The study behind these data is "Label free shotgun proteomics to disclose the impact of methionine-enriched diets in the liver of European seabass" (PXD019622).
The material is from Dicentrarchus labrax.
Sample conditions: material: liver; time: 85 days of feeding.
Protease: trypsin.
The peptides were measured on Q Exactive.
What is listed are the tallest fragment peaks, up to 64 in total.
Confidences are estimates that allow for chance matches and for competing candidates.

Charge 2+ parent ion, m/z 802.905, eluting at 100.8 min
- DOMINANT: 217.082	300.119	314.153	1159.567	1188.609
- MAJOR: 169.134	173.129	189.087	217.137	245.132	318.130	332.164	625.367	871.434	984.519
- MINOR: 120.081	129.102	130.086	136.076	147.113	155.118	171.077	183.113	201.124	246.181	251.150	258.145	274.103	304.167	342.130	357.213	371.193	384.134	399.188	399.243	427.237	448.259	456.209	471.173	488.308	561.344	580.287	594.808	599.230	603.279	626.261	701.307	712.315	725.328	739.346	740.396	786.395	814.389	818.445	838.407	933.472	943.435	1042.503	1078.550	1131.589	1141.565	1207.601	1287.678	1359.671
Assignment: SETVGFIMDHLEVK (prob. 99%)
Mods: none
Formula: C71H113N17O23S
Explained intensity: 58%
Species: Dicentrarchus labrax
Observed mass: 1603.795 Da
Interpreted peaks: 300.119 -> b3-H2O; 1188.609 -> y10; 217.082 -> b2; 318.130 -> b3; 245.132 -> internal IM; 217.137 -> internal IM-CO; 173.129 -> internal TV-CO; 871.434 -> y7; 984.519 -> y8; 625.367 -> y5; 189.087 -> a2; 1131.589 -> y9; 246.181 -> y2; 147.113 -> y1; 129.102 -> y1-H2O; 740.396 -> y6; 120.081 -> imm F; 201.124 -> internal TV; 399.188 -> b4-H2O; 130.086 -> y1-NH3; 1287.678 -> y11; 488.308 -> y4; 603.279 -> b6-H2O; 456.209 -> b5-H2O; 251.150 -> internal HL; 594.808 -> y10 2+; 357.213 -> y3-H2O; 384.134 -> internal MDH; 258.145 -> internal TVG; 183.113 -> internal TV-H2O; 304.167 -> internal VGF